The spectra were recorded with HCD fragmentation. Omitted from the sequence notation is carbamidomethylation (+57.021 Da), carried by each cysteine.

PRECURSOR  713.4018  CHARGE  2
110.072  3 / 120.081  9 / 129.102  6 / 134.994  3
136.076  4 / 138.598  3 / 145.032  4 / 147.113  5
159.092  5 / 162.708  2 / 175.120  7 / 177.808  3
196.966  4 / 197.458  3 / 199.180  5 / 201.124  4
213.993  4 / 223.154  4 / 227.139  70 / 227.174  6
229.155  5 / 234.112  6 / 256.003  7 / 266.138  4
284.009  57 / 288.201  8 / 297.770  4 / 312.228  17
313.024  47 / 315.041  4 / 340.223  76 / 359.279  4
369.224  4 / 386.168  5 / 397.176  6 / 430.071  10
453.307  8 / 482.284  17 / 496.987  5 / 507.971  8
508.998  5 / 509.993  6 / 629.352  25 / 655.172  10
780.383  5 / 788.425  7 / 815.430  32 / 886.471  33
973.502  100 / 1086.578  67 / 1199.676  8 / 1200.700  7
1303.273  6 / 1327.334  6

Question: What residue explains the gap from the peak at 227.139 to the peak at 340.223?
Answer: Delta = 113.084; match: leucine or isoleucine (L/I) (residue mass 113.084).

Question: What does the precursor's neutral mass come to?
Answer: First m/z − 1.00728, then × 2: 1424.789 Da.

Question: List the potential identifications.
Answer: (ac)-ALLLSAWFGHLR
Conf.: 99%

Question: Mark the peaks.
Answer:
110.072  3 [imm H] / 120.081  9 [imm F] / 129.102  6 [n/a] / 134.994  3 [n/a]
136.076  4 [n/a] / 138.598  3 [n/a] / 145.032  4 [n/a] / 147.113  5 [n/a]
159.092  5 [imm W] / 162.708  2 [n/a] / 175.120  7 [y1] / 177.808  3 [n/a]
196.966  4 [n/a] / 197.458  3 [n/a] / 199.180  5 [LL-CO internal] / 201.124  4 [LS internal]
213.993  4 [n/a] / 223.154  4 [n/a] / 227.139  70 [b2] / 227.174  6 [LL internal]
229.155  5 [n/a] / 234.112  6 [n/a] / 256.003  7 [n/a] / 266.138  4 [n/a]
284.009  57 [n/a] / 288.201  8 [y2] / 297.770  4 [n/a] / 312.228  17 [a3]
313.024  47 [n/a] / 315.041  4 [n/a] / 340.223  76 [b3] / 359.279  4 [n/a]
369.224  4 [n/a] / 386.168  5 [n/a] / 397.176  6 [n/a] / 430.071  10 [n/a]
453.307  8 [b4] / 482.284  17 [y4] / 496.987  5 [n/a] / 507.971  8 [n/a]
508.998  5 [n/a] / 509.993  6 [n/a] / 629.352  25 [y5] / 655.172  10 [n/a]
780.383  5 [n/a] / 788.425  7 [n/a] / 815.430  32 [y6] / 886.471  33 [y7]
973.502  100 [y8] / 1086.578  67 [y9] / 1199.676  8 [y10] / 1200.700  7 [n/a]
1303.273  6 [n/a] / 1327.334  6 [n/a]

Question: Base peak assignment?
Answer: m/z 973.502, ion y8, the last 8 residues (SAWFGHLR), charge 1+.

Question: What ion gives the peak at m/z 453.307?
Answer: The peak at m/z 453.307 is the ion b4, which here means the first 4 residues (ALLL), charge 1+.